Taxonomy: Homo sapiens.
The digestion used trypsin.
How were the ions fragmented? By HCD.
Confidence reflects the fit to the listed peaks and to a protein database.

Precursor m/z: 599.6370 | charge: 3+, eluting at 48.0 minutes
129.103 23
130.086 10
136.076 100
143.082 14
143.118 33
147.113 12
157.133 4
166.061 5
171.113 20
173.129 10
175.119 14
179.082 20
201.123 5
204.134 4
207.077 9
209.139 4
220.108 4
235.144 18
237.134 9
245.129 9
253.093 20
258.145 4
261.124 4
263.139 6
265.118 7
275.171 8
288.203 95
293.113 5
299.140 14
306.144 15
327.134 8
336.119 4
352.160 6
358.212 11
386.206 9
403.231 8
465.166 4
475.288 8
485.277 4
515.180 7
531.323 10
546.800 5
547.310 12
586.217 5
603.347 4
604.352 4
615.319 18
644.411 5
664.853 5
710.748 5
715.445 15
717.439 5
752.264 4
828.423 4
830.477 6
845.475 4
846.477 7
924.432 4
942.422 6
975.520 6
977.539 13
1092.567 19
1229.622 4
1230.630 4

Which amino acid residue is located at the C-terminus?
R, that is, arginine.

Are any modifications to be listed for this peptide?
Yes. The peptide carries the following: carbamylation on the N-terminus.

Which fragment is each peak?
Imm-Y at 136.076, b1 at 143.082, y1 at 175.119, VH-28 internal at 209.139, YV-28 internal at 235.144, VH internal at 237.134, HD internal at 253.093, YV internal at 263.139, y2 at 288.203, YY-28 internal at 299.140, b2 at 306.144, YY internal at 327.134, VHD internal at 352.160, y3-17 at 386.206, y3 at 403.231, y4 at 531.323, y10^2+ at 615.319, y5 at 644.411, y11^2+ at 664.853, y6 at 715.445, y7 at 830.477, y8 at 977.539, y9 at 1092.567, y10 at 1229.622, y10 M+1 at 1230.630

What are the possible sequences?
[+43.0058]-VYYVHDFDALKDIR
Estimated confidence: 0.99